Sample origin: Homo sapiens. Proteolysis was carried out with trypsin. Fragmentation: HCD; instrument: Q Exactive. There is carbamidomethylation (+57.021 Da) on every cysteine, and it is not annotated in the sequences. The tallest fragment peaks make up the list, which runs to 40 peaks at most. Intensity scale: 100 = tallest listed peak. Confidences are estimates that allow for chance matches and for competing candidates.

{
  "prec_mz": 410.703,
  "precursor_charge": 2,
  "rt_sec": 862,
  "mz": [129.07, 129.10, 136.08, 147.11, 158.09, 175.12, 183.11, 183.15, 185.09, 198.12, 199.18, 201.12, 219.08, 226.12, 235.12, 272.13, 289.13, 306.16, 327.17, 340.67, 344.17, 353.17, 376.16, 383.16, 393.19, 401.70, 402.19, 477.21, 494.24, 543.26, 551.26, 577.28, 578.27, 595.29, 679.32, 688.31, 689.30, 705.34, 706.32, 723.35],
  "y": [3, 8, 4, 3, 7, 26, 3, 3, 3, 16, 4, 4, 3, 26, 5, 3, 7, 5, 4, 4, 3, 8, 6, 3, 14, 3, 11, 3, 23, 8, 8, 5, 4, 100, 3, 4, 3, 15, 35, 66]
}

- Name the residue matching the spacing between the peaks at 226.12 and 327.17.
  Difference 101.05, in line with threonine (T) (residue mass 101.05).

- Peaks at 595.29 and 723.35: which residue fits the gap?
  A gap of 128.06 fits glutamine (Q), residue mass 128.06.

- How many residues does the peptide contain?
  7 residues in total.

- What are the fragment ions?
  175.12 [y1], 306.16 [y2], 393.19 [y3], 494.24 [y4], 595.29 [y5], 723.35 [y6], 226.12 [b2], 327.17 [b3], 158.09 [y1-NH3], 289.13 [y2-NH3], 376.16 [y3-NH3], 477.21 [y4-NH3], 577.28 [y5-H2O], 705.34 [y6-H2O], 706.32 [y6-NH3], 353.17 [y6-H2O++], 198.12 [a2], 401.70 [p-H2O++], 402.19 [p-NH3++], 219.08 [int(SM)]

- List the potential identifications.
  PQTTSMR
Estimated confidence: 0.99